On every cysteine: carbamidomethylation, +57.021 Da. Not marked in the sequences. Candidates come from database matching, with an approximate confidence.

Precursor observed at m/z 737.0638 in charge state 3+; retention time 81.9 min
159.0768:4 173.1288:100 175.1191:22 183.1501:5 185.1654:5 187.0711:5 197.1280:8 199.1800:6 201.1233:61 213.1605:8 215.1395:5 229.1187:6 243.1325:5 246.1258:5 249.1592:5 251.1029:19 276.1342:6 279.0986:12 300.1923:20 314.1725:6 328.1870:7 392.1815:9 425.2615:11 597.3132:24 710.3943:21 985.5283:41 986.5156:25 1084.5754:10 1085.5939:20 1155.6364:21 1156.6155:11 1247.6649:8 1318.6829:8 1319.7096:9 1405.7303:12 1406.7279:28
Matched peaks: y1 (175.1191); y3 (425.2615); y5 (597.3132); y6 (710.3943); y8 (985.5283); y9 (1084.5754); y10 (1155.6364); y11 (1318.6829); y12 (1405.7303); b2 (201.1233); b3 (300.1923); a2 (173.1288); internal-LV-28 (185.1654); internal-LV (213.1605); internal-LD (229.1187); internal-SY (251.1029); internal-FQ (276.1342); internal-DY (279.0986); internal-VLD (328.1870); internal-LDY (392.1815)
Proposed peptide: SLVLDYLSYAVFQLGDLHR, probability 0.99
Modifications: none | Molecular formula: C103H157N25O29 | Precursor error: +5.3 ppm | Explained intensity: 73% | Backbone bonds with an ion: 11 of 18 | Taxon: Mus musculus | Residues whose order the peaks leave open: S1-L2, L4-L7, F12-Q13, G15-D16, L17-H18

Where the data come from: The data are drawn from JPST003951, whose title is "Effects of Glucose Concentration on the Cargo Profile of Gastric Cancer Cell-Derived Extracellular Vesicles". The sample was taken from Mus musculus. The sample: strain: GAN-KP gastric cancer cells; material: extracellular vesicles from conditioned medium. Enzymatic digestion was performed using trypsin. Tandem mass spectra were obtained on Q Exactive.